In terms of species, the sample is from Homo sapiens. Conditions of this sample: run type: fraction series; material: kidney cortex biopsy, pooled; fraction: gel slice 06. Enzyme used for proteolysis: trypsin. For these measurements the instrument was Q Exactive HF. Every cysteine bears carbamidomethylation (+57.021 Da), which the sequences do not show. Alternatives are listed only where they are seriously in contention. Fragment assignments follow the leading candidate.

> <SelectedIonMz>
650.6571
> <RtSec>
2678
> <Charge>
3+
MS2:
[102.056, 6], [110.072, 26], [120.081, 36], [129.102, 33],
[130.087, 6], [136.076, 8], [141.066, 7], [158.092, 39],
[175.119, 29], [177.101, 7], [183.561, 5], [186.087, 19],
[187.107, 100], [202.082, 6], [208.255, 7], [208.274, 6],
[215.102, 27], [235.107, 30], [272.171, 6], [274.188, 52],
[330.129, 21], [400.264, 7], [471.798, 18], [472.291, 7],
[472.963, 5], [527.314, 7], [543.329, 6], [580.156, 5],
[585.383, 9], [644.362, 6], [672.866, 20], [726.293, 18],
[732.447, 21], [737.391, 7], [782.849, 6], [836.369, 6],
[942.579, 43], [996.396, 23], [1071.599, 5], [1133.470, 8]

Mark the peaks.
175.119 is y1, 272.171 is y2, 400.264 is y3, 585.383 is y5, 732.447 is y6, 942.579 is y8, 471.798 is y8 2+, 644.362 is y11 2+, 672.866 is y12 2+, 737.391 is y13 2+, 215.102 is b2, 330.129 is b3, 158.092 is y1-NH3, 527.314 is y9-H2O 2+, 187.107 is a2, 543.329 is internal PIFGK, 102.056 is immonium E, 120.081 is immonium F

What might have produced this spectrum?
DVDFEGTDEPIFGKKPR - 99%

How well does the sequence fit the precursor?
A theoretical m/z of 650.6583 puts the error at -1.8 ppm.

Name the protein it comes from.
Exosome RNA helicase MTR4 (MTREX, P42285), residues 65 to 81.